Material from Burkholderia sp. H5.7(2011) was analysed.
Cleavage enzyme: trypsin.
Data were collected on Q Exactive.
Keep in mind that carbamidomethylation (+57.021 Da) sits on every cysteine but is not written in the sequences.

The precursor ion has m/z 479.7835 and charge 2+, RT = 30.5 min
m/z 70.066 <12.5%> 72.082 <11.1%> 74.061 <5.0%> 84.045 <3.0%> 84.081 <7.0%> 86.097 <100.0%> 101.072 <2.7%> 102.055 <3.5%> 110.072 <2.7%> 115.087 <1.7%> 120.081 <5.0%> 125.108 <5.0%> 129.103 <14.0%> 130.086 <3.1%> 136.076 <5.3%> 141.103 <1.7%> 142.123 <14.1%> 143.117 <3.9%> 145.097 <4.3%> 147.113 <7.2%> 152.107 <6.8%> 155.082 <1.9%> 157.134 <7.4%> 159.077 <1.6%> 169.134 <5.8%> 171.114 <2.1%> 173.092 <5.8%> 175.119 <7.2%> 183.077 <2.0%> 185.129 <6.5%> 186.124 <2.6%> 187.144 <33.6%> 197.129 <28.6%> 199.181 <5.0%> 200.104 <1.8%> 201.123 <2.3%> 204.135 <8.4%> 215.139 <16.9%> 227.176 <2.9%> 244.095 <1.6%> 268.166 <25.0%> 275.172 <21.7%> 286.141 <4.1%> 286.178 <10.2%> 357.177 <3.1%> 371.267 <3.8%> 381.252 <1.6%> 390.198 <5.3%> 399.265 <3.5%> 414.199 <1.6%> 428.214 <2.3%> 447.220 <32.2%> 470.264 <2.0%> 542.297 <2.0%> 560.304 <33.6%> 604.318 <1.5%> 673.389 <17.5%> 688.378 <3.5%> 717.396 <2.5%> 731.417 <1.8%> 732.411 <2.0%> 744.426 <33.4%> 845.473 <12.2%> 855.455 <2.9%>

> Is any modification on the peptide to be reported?
The answer is no.

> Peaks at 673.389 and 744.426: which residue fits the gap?
A gap of 71.037 fits alanine (A), residue mass 71.037.

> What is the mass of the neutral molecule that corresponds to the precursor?
A neutral mass of 957.552 Da follows from (m/z − 1.00728) × 2.

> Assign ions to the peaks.
* 147.113 = y1
* 204.135 = y2
* 275.172 = y3
* 390.198 = y4
* 447.220 = y5
* 560.304 = y6
* 673.389 = y7
* 744.426 = y8
* 845.473 = y9
* 215.139 = b2
* 286.178 = b3
* 399.265 = b4
* 129.103 = y1-H2O
* 130.086 = y1-NH3
* 186.124 = y2-H2O
* 542.297 = y6-H2O
* 197.129 = b2-H2O
* 268.166 = b3-H2O
* 381.252 = b4-H2O
* 187.144 = a2
* 371.267 = a4
* 143.117 = int IG-CO
* 145.097 = int TA-CO
* 155.082 = int TA-H2O
* 157.134 = int AL-CO
* 171.114 = int IG
* 173.092 = int TA
* 185.129 = int AL
* 199.181 = int LI-CO
* 227.176 = int LI
* 244.095 = int GDA
* 286.141 = int IGD
* 357.177 = int IGDA
* 74.061 = immonium T
* 84.081 = immonium K-NH3
* 86.097 = immonium L/I

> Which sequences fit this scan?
{"LTALIGDAGK": "99%"}

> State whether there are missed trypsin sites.
Count: 0.

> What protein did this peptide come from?
Argininosuccinate lyase (argH, A0AA89CFU4, Burkholderia cepacia), residues 99 to 108; number of other genes with the same peptide: 1.

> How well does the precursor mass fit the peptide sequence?
The mass error is +3.1 ppm, as the calculated m/z is 479.7820.

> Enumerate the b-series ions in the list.
b2, b3 and b4.